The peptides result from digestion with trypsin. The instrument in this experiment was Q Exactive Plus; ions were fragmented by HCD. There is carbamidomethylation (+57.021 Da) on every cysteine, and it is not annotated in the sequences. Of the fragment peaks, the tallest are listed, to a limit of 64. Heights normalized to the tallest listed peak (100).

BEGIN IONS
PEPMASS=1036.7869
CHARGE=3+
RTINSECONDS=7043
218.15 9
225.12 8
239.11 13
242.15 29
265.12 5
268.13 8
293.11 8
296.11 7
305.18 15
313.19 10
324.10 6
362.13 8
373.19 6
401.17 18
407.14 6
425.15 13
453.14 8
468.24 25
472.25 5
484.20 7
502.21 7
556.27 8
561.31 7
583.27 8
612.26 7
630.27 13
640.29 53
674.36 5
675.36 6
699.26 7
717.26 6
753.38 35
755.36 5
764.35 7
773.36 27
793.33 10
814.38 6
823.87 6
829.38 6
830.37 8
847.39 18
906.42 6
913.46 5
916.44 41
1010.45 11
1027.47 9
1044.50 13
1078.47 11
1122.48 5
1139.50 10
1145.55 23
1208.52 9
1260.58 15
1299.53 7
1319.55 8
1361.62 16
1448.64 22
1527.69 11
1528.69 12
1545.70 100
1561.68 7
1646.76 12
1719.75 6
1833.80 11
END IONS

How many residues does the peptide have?
Length: 27 residues.

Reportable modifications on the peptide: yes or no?
Yes (deamidation on N23).

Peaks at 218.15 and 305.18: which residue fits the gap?
gap=87.03; residue=serine (S); residue mass=87.03

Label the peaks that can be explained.
ion	m/z
y(14)	1545.70
y(6)	640.29
y(8)	916.44
y(7)	753.38
b(2)	242.15
y(14)(2+)	773.36
y(4)	468.24
y(10)	1145.55
y(13)	1448.64
b(8)	847.39
int. PSTD	401.17
y(12)	1361.62
y(11)	1260.58
y(3)	305.18
int. CYT	425.15
int. PSTDTQ	630.27
y(9)	1044.50
y(15)	1646.76
y(14)-NH3	1528.69
y(14)-H2O	1527.69
b(9)	1010.45
b(3)	313.19
b(10)	1139.50
y(9)-NH3	1027.47
y(2)	218.15
b(5)	556.27
int. YEC	453.14
int. YE	293.11
b(8)-NH3	830.37
y(5)	583.27
b(2)-NH3	225.12
int. CY-CO	296.11
int. PSTDT	502.21
y(14)-H2O(2+)	764.35
b(11)	1299.53
b(8)-H2O	829.38
int. CY	324.10
y(15)(2+)	823.87
int. YT	265.12
b(10)-NH3	1122.48

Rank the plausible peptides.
{"LQAQDSGFYECYTPSTDTQYLGN[+0.9840]YSAK": "high"}

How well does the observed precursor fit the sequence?
Error +1.5 ppm vs. calculated m/z 1036.7854.

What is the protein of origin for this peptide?
Immunoglobulin superfamily member 8 (Igsf8, Q8R366), residues 115 to 141.